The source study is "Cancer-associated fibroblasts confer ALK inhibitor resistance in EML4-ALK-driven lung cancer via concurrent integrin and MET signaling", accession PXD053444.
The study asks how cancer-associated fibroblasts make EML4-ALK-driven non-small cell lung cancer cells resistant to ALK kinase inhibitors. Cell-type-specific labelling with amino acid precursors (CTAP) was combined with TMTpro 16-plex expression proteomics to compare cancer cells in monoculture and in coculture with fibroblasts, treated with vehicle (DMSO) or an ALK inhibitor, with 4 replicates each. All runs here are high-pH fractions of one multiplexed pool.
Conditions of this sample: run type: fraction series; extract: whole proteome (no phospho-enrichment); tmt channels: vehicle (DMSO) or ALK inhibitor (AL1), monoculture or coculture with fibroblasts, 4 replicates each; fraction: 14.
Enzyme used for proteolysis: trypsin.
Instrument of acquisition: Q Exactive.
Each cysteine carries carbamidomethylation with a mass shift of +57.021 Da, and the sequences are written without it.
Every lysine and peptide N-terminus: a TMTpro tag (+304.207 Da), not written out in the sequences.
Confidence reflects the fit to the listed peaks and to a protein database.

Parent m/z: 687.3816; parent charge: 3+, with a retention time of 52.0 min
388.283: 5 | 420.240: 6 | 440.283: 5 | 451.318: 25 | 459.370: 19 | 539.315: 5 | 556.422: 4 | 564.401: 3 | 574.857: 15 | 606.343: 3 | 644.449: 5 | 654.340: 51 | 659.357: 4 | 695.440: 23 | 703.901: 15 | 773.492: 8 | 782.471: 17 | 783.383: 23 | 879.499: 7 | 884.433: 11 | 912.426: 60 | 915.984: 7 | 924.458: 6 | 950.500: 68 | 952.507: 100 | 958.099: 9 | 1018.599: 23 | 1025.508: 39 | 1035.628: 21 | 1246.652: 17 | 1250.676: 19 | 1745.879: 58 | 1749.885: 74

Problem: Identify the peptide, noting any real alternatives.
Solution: {"YADEEIPRSPFK": "near certain, 99%"}

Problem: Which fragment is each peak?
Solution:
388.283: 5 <?> | 420.240: 6 <?> | 440.283: 5 <a1> | 451.318: 25 <y1> | 459.370: 19 <?> | 539.315: 5 <b2> | 556.422: 4 <?> | 564.401: 3 <?> | 574.857: 15 <y7^2+> | 606.343: 3 <?> | 644.449: 5 <?> | 654.340: 51 <b3> | 659.357: 4 <?> | 695.440: 23 <y3> | 703.901: 15 <y9^2+> | 773.492: 8 <?> | 782.471: 17 <y4> | 783.383: 23 <b4> | 879.499: 7 <?> | 884.433: 11 <a5> | 912.426: 60 <b5> | 915.984: 7 <?> | 924.458: 6 <?> | 950.500: 68 <?> | 952.507: 100 <?> | 958.099: 9 <?> | 1018.599: 23 <y6-NH3> | 1025.508: 39 <b6> | 1035.628: 21 <y6> | 1246.652: 17 <?> | 1250.676: 19 <?> | 1745.879: 58 <?> | 1749.885: 74 <?>

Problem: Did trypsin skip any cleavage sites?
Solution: 1, on the C-terminal side of R8.

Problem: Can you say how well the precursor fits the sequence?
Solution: A theoretical m/z of 687.3818 puts the error at -0.3 ppm.

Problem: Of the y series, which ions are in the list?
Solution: y1, y3, y4, y6, y7 and y9.

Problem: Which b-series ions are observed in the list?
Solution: b2, b3, b4, b5 and b6.